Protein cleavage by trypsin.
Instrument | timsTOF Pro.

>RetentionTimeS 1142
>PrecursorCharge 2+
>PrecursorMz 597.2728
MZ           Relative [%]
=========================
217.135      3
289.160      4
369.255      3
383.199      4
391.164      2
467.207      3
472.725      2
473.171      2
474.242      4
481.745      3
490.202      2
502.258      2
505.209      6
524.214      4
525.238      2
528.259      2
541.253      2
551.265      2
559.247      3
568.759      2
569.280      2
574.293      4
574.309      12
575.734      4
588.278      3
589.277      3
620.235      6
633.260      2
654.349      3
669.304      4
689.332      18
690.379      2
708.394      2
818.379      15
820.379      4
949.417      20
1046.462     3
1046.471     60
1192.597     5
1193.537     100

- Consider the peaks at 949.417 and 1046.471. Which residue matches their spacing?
  The residue matching the gap of 97.054 is proline (P), residue mass 97.053.

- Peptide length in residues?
  10 amino acid residues.

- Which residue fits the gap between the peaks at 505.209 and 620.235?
  A residue mass of 115.027, that of aspartate (D), matches the observed gap of 115.026.

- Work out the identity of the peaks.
  289.160 = y3 +GGR, 574.309 = y5 +WV, 689.332 = y6 +D, 818.379 = y7 +E, 949.417 = y8 +M, 1046.471 = y9 +P, 505.209 = b4, 620.235 = b5 +D, 217.135 = a2, 1193.537 = precursor, 473.171 = internal PMED

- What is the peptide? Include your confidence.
  FPMEDWVGGR
Est. probability: 0.99